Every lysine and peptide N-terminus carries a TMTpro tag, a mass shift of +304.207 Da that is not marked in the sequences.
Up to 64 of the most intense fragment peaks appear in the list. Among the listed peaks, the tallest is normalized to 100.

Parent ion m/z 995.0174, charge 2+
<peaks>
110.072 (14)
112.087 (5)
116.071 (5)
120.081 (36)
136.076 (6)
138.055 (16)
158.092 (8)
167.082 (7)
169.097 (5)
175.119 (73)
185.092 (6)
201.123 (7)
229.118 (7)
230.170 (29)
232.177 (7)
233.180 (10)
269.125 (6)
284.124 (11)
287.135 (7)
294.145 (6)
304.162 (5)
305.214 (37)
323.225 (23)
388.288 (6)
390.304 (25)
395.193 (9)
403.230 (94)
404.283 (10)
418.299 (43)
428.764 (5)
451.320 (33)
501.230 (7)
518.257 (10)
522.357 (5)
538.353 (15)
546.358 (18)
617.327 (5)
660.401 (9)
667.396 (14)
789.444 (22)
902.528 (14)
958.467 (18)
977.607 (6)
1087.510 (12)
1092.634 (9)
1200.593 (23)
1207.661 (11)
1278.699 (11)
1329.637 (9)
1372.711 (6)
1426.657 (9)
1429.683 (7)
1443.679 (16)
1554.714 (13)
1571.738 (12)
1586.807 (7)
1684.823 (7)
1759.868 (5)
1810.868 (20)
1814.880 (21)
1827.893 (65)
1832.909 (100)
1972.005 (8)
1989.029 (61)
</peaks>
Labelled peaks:
175.12  y(1)
304.16  y(2)
403.23  y(3)
518.26  y(4)
617.33  y(5)
958.47  y(8)
1087.51  y(9)
1200.59  y(10)
1329.64  y(11)
1443.68  y(12)
1571.74  y(13)
418.30  b(1)
546.36  b(2)
660.40  b(3)
789.44  b(4)
902.53  b(5)
1372.71  b(9)
1586.81  b(11)
158.09  y(1)-NH3
287.14  y(2)-NH3
501.23  y(4)-NH3
1426.66  y(12)-NH3
1554.71  y(13)-NH3
390.30  a(1)
1989.03  parent
201.12  int(VE-CO)
229.12  int(VE)
112.09  Imm-R-NH3
305.21  intact tag
Rank 1: LQNEIED(-18.01)LMVDVER
Estimated probability: 85%
Lower-ranked matches: -
PTMs: dehydration on D7 | Chemical formula: C79[13C]7H142N20[15N]2O29S | Precursor error: -0.3 ppm | Backbone bonds with an ion: 11 of 13 | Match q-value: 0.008

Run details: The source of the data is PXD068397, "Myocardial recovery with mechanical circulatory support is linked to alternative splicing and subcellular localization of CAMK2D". Sample species: Homo sapiens. Enzyme: trypsin. Recorded on Q Exactive HF-X. Fragment peaks have been charge-reduced to 1+ wherever their charge could be determined.